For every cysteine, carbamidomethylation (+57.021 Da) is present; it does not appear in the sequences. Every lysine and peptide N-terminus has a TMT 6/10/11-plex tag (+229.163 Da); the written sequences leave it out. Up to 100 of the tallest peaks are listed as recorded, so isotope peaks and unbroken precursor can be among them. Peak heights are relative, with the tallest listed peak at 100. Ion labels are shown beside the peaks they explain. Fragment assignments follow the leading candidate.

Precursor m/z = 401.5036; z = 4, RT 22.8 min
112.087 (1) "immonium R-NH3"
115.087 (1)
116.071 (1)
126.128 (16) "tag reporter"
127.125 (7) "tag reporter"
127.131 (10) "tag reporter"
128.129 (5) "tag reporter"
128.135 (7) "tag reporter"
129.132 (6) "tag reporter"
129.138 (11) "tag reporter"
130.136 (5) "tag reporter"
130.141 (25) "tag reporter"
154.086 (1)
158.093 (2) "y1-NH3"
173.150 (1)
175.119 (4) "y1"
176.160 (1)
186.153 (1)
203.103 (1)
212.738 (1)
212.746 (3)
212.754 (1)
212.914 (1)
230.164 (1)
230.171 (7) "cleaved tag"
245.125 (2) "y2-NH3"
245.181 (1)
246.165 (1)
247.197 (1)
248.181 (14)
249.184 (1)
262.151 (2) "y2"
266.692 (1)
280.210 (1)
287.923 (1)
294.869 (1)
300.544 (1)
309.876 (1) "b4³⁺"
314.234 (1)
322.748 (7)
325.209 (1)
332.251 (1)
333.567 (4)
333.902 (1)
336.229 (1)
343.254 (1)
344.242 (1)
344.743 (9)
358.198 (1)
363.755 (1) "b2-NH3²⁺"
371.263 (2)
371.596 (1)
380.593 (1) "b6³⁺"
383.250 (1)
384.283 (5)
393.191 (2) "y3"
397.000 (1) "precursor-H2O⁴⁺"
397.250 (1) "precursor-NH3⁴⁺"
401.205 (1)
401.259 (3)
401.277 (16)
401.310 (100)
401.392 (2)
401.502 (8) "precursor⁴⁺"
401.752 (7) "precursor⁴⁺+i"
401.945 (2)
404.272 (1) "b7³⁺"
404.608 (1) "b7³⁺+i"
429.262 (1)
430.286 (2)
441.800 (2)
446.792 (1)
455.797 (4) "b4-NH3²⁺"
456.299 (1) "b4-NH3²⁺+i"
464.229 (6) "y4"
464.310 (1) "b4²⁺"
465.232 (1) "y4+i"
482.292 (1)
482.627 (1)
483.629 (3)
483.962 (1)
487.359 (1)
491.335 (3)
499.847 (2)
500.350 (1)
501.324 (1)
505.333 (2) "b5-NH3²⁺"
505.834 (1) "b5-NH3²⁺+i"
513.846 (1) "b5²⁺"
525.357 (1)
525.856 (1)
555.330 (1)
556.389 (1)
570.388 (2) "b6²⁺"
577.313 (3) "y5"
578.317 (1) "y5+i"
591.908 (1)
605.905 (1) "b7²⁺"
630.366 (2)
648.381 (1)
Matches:
* KRPSVLAMSR	secure
Modifications: only the fixed ones | Precursor mass error: +3.0 ppm | Matched intensity: 41% | Species: Synechococcus elongatus | Precursor neutral mass: 1601.985 Da | Stretches of unproven order: K1-S4

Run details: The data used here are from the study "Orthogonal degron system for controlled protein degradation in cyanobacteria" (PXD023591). Sampled organism(s): Synechococcus elongatus PCC 7942 = FACHB-805. The sample: strain: PCC 7942; method: TMT labelling, nanoLC-MS/MS Q Exactive HF-X, HCD DDA; mixed conditions: uninduced, 2 h induced, 4 h induced degron system (3 replicates each). Cleavage enzyme: trypsin.